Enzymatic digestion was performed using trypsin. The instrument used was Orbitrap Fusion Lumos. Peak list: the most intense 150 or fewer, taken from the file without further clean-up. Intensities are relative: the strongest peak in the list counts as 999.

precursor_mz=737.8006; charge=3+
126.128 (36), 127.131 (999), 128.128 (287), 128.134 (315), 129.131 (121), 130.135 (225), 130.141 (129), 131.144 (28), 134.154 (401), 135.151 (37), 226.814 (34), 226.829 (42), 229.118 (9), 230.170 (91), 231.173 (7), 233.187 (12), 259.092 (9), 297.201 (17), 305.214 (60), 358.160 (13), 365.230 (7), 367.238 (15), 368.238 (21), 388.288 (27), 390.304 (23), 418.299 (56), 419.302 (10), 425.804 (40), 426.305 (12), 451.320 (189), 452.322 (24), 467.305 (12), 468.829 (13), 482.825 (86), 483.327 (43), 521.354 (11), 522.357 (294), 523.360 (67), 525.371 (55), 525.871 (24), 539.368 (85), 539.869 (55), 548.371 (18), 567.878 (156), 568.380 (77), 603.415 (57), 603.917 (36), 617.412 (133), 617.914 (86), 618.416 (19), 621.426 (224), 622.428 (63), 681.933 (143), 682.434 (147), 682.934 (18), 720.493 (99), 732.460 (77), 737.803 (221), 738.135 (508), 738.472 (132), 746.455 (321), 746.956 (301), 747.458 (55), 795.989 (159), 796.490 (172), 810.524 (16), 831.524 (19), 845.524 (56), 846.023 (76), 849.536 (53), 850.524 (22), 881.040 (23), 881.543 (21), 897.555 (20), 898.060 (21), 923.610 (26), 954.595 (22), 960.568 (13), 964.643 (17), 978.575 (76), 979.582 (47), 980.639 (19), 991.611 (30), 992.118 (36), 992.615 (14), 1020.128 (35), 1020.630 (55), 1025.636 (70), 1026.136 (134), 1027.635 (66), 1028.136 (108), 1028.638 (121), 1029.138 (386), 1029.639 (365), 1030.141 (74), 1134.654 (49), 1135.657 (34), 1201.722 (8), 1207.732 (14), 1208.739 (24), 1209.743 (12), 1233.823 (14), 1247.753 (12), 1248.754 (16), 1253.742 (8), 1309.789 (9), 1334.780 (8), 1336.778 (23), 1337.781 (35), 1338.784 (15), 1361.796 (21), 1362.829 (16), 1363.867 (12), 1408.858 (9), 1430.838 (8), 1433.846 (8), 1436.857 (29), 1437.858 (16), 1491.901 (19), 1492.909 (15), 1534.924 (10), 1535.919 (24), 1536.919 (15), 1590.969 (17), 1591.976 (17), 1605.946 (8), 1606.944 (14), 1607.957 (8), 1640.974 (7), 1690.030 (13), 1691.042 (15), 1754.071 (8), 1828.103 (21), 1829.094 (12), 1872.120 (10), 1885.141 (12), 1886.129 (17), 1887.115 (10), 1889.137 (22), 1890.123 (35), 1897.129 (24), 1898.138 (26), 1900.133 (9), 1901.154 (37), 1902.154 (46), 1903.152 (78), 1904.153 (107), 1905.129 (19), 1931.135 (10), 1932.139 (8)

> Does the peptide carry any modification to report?
Yes, namely a TMTpro tag on the N-terminus, a TMTpro tag on K2 and a TMTpro tag on K12.

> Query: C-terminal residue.
Lysine, symbol K.

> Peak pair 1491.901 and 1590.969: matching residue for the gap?
The peaks are 99.068 apart, matching valine (V) with residue mass 99.068.

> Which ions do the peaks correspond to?
126.128 -> tag reporter | 127.131 -> tag reporter | 128.128 -> tag reporter | 128.134 -> tag reporter | 129.131 -> tag reporter | 130.135 -> tag reporter | 130.141 -> tag reporter | 131.144 -> tag reporter | 134.154 -> tag reporter | 135.151 -> tag reporter | 229.118 -> int VE | 259.092 -> int EE | 305.214 -> tag ion | 358.160 -> int VEE | 390.304 -> a1 | 418.299 -> b1 | 419.302 -> b1 isotope | 425.804 -> b2 2+ | 426.305 -> b2 2+ isotope | 451.320 -> y1 | 452.322 -> y1 isotope | 482.825 -> b3 2+ | 483.327 -> b3 2+ isotope | 522.357 -> y2 | 523.360 -> y2 isotope | 539.368 -> b4 2+ | 539.869 -> b4 2+ isotope | 567.878 -> b5 2+ | 568.380 -> b5 2+ isotope | 603.415 -> y3-H2O | 617.412 -> b6 2+ | 617.914 -> b6 2+ isotope | 618.416 -> b6 2+ 2nd isotope | 621.426 -> y3 | 622.428 -> y3 isotope | 681.933 -> b7 2+ | 682.434 -> b7 2+ isotope | 682.934 -> b7 2+ 2nd isotope | 720.493 -> y4 | 737.803 -> parent 3+ | 738.135 -> parent 3+ isotope | 738.472 -> parent 3+ 2nd isotope | 746.455 -> b8 2+ | 746.956 -> b8 2+ isotope | 747.458 -> b8 2+ 2nd isotope | 795.989 -> b9 2+ | 796.490 -> b9 2+ isotope | 831.524 -> y5-H2O | 845.524 -> b10 2+ | 846.023 -> b10 2+ isotope | 849.536 -> y5 | 881.040 -> b11 2+ | 881.543 -> b11 2+ isotope | 897.555 -> y11 2+ | 898.060 -> y11 2+ isotope | 960.568 -> y6-H2O | 964.643 -> b3 | 978.575 -> y6 | 979.582 -> y6 isotope | 1233.823 -> b6 | 1247.753 -> y9 | 1248.754 -> y9 isotope | 1361.796 -> y10 | 1491.901 -> b8 | 1492.909 -> b8 isotope | 1590.969 -> b9 | 1591.976 -> b9 isotope | 1690.030 -> b10 | 1691.042 -> b10 isotope

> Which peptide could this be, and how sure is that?
1) (tmtpro)-LK(tmtpro)NLGVEEVVAK(tmtpro) | 99%

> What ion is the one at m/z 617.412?
The peak at m/z 617.412 is assigned to b6 2+, which represents the first 6 residues (LKNLGV), charge 2+.

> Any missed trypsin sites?
Missed after K2; count 1.